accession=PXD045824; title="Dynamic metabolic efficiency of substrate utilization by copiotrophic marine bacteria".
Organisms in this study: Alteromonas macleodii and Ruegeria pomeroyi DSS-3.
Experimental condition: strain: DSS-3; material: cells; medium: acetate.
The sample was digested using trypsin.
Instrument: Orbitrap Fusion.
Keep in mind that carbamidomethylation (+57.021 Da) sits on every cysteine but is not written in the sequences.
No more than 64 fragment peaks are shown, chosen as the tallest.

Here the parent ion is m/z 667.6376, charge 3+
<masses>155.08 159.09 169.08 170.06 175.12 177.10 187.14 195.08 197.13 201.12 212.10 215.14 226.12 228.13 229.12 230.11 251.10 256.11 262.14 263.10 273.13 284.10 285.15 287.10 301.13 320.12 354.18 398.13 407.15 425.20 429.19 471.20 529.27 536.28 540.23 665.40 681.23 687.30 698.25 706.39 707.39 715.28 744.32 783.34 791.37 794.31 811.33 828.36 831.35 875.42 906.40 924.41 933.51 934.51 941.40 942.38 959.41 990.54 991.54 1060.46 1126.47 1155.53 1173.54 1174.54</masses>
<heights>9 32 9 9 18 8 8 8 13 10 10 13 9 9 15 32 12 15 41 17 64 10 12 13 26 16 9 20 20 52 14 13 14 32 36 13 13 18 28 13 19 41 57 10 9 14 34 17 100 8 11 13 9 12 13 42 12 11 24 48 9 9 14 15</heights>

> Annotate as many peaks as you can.
262.14 = y2 | 425.20 = y3 | 540.23 = y4 | 687.30 = y5 | 744.32 = y6 | 831.35 = y7 | 959.41 = y8 | 1060.46 = y9 | 1173.54 = y10 | 301.13 = b2 | 429.19 = b3 | 715.28 = b6 | 828.36 = b7 | 941.40 = y8-H2O | 942.38 = y8-NH3 | 471.20 = y8-H2O(2+) | 1155.53 = y10-H2O | 284.10 = b2-NH3 | 698.25 = b6-NH3 | 811.33 = b7-NH3 | 924.41 = b8-NH3 | 273.13 = a2 | 187.14 = int(LT-CO) | 197.13 = int(LT-H2O) | 212.10 = int(TQ-H2O) | 215.14 = int(LT) | 230.11 = int(TQ) | 263.10 = int(FD) | 285.15 = int(NGL) | 287.10 = int(DNG) | 320.12 = int(GFD) | 159.09 = imm(W) | 1174.54 = y10 isotope

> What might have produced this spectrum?
NWQDNGLLTQSGFDYDK, very strong

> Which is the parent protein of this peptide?
Mucin-associated surface protein (SPO1855, Q5LSB3, Ruegeria pomeroyi), residues 166 to 182.

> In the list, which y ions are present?
y2, y3, y4, y5, y6, y7, y8, y9 and y10.

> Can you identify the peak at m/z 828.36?
What appears at m/z 828.36 is b7, namely the first 7 residues (NWQDNGL), charge 1+.

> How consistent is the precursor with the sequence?
theoretical_mz=667.6377; error=-0.1 ppm.